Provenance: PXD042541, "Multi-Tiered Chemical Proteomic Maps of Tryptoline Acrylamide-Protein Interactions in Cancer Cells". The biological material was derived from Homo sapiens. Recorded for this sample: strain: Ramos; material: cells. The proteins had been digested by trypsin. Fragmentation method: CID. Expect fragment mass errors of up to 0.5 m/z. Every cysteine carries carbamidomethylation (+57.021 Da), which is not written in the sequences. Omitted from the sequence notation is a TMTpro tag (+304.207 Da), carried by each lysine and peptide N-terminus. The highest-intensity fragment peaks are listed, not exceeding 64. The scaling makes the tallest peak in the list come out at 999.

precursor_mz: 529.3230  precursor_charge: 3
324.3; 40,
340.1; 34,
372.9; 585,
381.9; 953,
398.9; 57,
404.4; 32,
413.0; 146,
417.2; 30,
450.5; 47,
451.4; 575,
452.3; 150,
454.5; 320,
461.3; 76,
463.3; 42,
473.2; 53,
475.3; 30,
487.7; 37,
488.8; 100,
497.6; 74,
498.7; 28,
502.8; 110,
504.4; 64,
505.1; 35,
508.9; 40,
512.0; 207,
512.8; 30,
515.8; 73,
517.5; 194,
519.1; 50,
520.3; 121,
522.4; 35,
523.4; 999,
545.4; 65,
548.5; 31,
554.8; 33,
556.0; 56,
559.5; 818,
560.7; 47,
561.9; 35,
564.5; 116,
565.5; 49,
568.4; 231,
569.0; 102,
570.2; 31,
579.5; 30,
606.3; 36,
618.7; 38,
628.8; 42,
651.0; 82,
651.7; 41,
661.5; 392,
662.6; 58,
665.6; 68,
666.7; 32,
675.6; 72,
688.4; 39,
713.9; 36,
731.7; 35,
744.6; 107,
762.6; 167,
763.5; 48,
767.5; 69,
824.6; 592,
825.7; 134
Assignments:
y4 2+	381.9
b1	404.4
b4 2+	413.0
y1	451.4
y1 isotope	452.3
b6-H2O 2+	502.8
b6 2+	512.0
precursor-H2O 3+	523.4
b7-H2O 2+	559.5
y2	564.5
y2 isotope	565.5
b7 2+	568.4
b3	661.5
b3 isotope	662.6
y3	665.6
y3 isotope	666.7
y4-H2O	744.6
y4	762.6
y4 isotope	763.5
b4	824.6
b4 isotope	825.7
Best match: VQEYPTLK
Probability correct: 0.99
Modifications: only the fixed ones
Calculated monoisotopic mass: 1584.9372 Da
Matched intensity: 66%
Backbone bonds with an ion: 6 of 7